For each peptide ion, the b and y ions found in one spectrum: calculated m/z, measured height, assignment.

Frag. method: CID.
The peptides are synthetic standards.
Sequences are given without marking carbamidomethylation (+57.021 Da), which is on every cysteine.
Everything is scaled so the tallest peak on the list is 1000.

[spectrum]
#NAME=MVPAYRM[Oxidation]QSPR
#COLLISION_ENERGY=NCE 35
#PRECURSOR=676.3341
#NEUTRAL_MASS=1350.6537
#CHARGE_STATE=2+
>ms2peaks
1. 231.116 82 b2
2. 272.172 152 y2
3. 328.169 29 b3
4. 359.204 91 y3
5. 395.703 13 y6 2+
6. 399.206 10 b4
7. 433.207 40 b7 2+
8. 477.235 33 y7 2+
9. 487.262 152 y4
10. 497.236 33 b8 2+
11. 512.753 80 y8 2+
12. 540.752 166 b9 2+
13. 561.280 1000 y9 2+
14. 589.278 101 b10 2+
15. 634.298 279 y5
16. 718.370 189 b6
17. 790.399 12 y6
18. 865.406 62 b7
19. 953.462 6 y7
20. 993.464 67 b8
21. 1024.499 12 y8
22. 1080.496 222 b9
23. 1121.552 64 y9
24. 1177.549 93 b10

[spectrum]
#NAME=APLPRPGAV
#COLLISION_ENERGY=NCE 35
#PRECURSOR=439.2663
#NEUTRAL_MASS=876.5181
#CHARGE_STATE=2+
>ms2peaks
1. 169.097 149 b2
2. 189.123 4 y2
3. 250.153 1 y5 2+
4. 268.171 1 b5 2+
5. 282.181 249 b3
6. 298.679 26 y6 2+
7. 316.698 1 b6 2+
8. 343.198 73 y4
9. 345.208 5 b7 2+
10. 355.221 317 y7 2+
11. 379.234 7 b4
12. 380.727 66 b8 2+
13. 403.748 372 y8 2+
14. 499.299 18 y5
15. 535.335 73 b5
16. 596.352 1000 y6
17. 632.388 2 b6
18. 689.409 4 b7
19. 709.436 224 y7
20. 760.446 27 b8
21. 806.488 11 y8

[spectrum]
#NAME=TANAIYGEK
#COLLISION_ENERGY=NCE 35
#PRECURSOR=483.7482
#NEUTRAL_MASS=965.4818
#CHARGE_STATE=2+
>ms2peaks
1. 147.113 8 y1
2. 173.092 162 b2
3. 276.155 6 y2
4. 287.135 34 b3
5. 305.166 1 y5 2+
6. 333.177 69 y3
7. 358.172 81 b4
8. 397.706 118 y7 2+
9. 433.224 15 y8 2+
10. 471.256 70 b5
11. 496.240 173 y4
12. 609.324 191 y5
13. 634.320 35 b6
14. 680.361 214 y6
15. 691.341 8 b7
16. 794.404 1000 y7
17. 820.384 27 b8
18. 865.441 17 y8

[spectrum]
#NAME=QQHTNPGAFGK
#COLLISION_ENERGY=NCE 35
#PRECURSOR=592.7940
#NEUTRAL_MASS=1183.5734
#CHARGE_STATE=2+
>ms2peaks
1. 204.134 595 y2
2. 240.134 122 y5 2+
3. 257.124 172 b2
4. 305.141 9 b5 2+
5. 351.203 88 y3
6. 353.667 79 b6 2+
7. 394.183 73 b3
8. 396.206 26 y8 2+
9. 422.240 37 y4
10. 464.735 694 y9 2+
11. 479.261 1000 y5
12. 491.230 80 b9 2+
13. 495.231 48 b4
14. 519.741 194 b10 2+
15. 528.765 470 y10 2+
16. 576.314 611 y6
17. 609.274 69 b5
18. 690.357 175 y7
19. 706.327 52 b6
20. 763.348 15 b7
21. 791.405 194 y8
22. 834.385 31 b8
23. 928.464 340 y9
24. 981.454 572 b9
25. 1038.475 148 b10
26. 1056.522 247 y10

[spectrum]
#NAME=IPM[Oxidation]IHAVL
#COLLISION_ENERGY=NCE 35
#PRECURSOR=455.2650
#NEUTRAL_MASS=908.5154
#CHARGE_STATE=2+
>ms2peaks
1. 132.102 11 y1
2. 211.144 27 b2
3. 231.170 59 y2
4. 276.679 1 y5 2+
5. 302.207 10 y3
6. 304.665 22 b5 2+
7. 340.183 264 b6 2+
8. 350.197 25 y6 2+
9. 358.180 79 b3
10. 389.718 1000 b7 2+
11. 398.723 794 y7 2+
12. 439.266 20 y4
13. 471.264 12 b4
14. 552.350 90 y5
15. 608.323 69 b5
16. 679.360 233 b6
17. 699.386 61 y6
18. 778.428 124 b7
19. 796.439 111 y7